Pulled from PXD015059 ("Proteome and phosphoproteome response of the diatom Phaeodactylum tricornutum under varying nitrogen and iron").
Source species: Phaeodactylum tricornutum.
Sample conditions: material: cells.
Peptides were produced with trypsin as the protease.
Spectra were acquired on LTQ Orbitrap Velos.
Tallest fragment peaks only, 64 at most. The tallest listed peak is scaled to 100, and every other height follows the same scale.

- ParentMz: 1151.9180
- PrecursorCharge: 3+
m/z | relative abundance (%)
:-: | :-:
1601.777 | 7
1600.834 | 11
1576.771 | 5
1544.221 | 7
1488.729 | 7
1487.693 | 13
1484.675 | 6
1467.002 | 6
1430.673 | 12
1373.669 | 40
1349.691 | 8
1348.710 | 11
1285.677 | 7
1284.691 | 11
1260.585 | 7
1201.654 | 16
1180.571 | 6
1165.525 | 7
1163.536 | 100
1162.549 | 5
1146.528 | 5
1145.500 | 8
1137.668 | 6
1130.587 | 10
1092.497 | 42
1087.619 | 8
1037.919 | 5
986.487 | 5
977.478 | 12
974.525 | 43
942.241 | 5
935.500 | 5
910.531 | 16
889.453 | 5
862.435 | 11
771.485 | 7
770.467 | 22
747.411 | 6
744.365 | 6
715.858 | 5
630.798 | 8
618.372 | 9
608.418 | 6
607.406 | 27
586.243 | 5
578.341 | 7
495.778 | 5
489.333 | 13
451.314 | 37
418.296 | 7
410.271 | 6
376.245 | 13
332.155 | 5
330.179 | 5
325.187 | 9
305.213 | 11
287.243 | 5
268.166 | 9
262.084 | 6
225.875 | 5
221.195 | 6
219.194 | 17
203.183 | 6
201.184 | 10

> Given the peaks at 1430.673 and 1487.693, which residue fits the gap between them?
For a gap of 57.020, the match is glycine (G), with residue mass 57.021.

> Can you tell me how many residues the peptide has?
A total of 27 residues.

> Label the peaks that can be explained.
| m/z | ion |
|---|---|
| 451.314 | y1 +K[iTRAQ8plex] |
| 607.406 | y3 +GV |
| 770.467 | y4 +Y |
| 974.525 | y6 +GM[Oxidation] |
| 1087.619 | y7 +L |
| 1201.654 | y8 +N |
| 1348.710 | y9 +M[Oxidation] |
| 376.245 | b1 +[iTRAQ8plex]-A |
| 489.333 | b2 +L |
| 618.372 | b3 +E |
| 747.411 | b4 +E |
| 862.435 | b5 +D |
| 977.478 | b6 +D |
| 1092.497 | b7 +D |
| 1163.536 | b8 +A |
| 1260.585 | b9 +P |
| 1373.669 | b10 +I |
| 1430.673 | b11 +G |
| 1487.693 | b12 +G |
| 910.531 | y6-CH4SO |
| 1284.691 | y9-CH4SO |
| 715.858 | y10-NH3++ |
| 1130.587 | p-CH4SO+++ |
| 262.084 | internal M[Oxidation]N |
| 268.166 | internal PIG |
| 325.187 | internal PIGG |
| 305.213 | whole tag |

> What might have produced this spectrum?
- [iTRAQ8plex]-ALEEDDDAPIGGLGTFTVM[Oxidation]NLGM[Oxidation]YGVK[iTRAQ8plex], firm, 99%

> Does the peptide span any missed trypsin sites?
No missed cleavages.